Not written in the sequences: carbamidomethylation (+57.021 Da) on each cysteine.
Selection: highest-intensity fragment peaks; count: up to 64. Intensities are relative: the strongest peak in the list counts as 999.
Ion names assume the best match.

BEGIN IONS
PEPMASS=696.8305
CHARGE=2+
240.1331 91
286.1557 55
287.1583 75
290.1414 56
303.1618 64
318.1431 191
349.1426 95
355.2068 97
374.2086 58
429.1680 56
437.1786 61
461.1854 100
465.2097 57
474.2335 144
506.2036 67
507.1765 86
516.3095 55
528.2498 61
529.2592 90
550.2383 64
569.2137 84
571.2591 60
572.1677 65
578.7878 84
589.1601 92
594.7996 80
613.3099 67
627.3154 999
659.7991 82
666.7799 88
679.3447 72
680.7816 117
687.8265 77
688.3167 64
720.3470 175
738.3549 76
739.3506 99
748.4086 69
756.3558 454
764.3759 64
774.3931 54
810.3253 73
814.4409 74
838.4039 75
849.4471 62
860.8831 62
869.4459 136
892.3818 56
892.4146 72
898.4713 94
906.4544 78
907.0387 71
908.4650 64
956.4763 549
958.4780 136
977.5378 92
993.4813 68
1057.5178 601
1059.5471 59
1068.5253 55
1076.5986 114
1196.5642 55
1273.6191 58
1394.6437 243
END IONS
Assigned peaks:
627.3154 y5
756.3558 y6 +E
869.4459 y7 +I
956.4763 y8 +S
1057.5178 y9 +T
529.2592 y9++
437.1786 b4
738.3549 y6-H2O
659.7991 y11-NH3++
506.2036 b5-H2O
687.8265 precursor-H2O++
688.3167 precursor-NH3++
318.1431 internal-PGY
Shortlist:
- GMFTSIEPGYYK - good, 90%
Chemical formula: C65H93N13O19S; Calculated mass: 1391.6431 Da; Mass error: +2.4 ppm; Share of listed intensity explained: 45%; Cleavages seen: 5 of 11; From protein: Xaa-Pro aminopeptidase 2 (XPNPEP2, O43895); Order taken from the database: G1-F3, P8-K12

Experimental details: Biological source: Homo sapiens. The enzyme used for digestion was trypsin. The peptides were measured on timsTOF Pro. These are deconvoluted peaks, so an ion of higher charge, the precursor included, can appear at its 1+ m/z.